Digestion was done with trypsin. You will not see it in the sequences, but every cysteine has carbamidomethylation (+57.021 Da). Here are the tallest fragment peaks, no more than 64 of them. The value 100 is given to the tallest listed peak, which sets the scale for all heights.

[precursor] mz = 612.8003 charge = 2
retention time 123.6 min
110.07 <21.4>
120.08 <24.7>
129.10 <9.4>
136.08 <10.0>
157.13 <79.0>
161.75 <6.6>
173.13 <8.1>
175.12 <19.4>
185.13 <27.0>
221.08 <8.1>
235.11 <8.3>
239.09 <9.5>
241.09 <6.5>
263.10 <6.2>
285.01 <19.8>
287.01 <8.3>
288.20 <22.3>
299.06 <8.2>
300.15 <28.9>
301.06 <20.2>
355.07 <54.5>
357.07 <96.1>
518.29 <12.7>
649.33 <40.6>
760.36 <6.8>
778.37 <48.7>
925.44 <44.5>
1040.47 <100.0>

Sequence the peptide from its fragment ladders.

With a charge of 2+, the precursor at m/z 612.8003 amounts to 1223.586 Da as a neutral molecule.

y ladder, starting at 19.018 for water plus a proton, read from the C-terminus:
y1 175.12: +156.10 = R
y2 288.20: +113.08 = L/I
y4 518.29: +230.09 = a gap consistent with E + T, or M + V
y5 649.33: +131.04 = M
y6 778.37: +129.04 = E
y7 925.44: +147.07 = F
y8 1040.47: +115.03 = D
MH+ exceeds the last y ion by 184.12, corresponding to a gap consistent with A + L/I

The b ions, taken from the N-terminus, build up from a proton (1.007):
b2 185.13: +184.12 = a gap consistent with A + L/I
b3 300.15: +115.02 = D

The steps fix (184.12 Da)DFEM(230.09 Da)LR, where a mass stands for residues that they leave open. L = Leu or Ile.

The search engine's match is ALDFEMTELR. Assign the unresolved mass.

The gap of 184.12 is AL, calculated 184.121.
The gap of 230.09 is TE, calculated 230.090.
Its calculated mass is 1223.586 Da, and the precursor gives 1223.586.

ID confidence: very high
Ion assignments: 120.08: imm(F) | 157.13: a2 | 175.12: y1 | 185.13: b2 | 235.11: int(DF-CO) | 263.10: int(DF) | 288.20: y2 | 300.15: b3 | 518.29: y4 | 649.33: y5 | 760.36: y6-H2O | 778.37: y6 | 925.44: y7 | 1040.47: y8